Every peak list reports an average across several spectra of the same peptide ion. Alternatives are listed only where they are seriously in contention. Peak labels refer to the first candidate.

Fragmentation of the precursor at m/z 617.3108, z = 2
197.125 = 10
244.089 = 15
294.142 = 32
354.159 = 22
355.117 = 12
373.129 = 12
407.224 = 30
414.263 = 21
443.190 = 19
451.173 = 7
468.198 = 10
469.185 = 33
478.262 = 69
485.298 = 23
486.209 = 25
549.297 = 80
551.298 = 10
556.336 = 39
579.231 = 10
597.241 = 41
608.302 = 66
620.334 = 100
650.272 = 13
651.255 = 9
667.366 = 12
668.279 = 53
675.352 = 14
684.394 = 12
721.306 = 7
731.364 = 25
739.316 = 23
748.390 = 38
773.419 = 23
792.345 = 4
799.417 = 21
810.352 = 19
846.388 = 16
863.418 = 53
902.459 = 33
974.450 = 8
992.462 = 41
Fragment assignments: y2 +M[+15.9949]K 294.142; y3 +I 407.224; y4 +A 478.262; y5 +A 549.297; y6 +A 620.334; y7 +Q 748.390; y8 +D 863.418; y9 +E 992.462; b4 486.209; y4-CH4SO 414.263; y5-CH4SO 485.298; y6-CH4SO 556.336; y7-CH4SO 684.394; y7-NH3 731.364; y8-CH4SO 799.417; y8-NH3 846.388; y9-H2O 974.450; b3-NH3 354.159; b4-H2O 468.198; b4-NH3 469.185; b5-NH3 597.241; b6-NH3 668.279; b7-NH3 739.316; b8-NH3 810.352; p-H2O 2+ 608.302; int DQ 244.089; int EDQ-H2O 355.117; int EDQ 373.129
Sequences that fit:
* QLEDQAAAIM[+15.9949]K - 99%
Modifications: oxidation on M10 | Chemical formula: C51H88N14O19S | Bonds covered: 8 of 10 | Stretches of unproven order: Q1-L2, M10-K11

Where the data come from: Taxon: Zea mays. Frag. method: CID.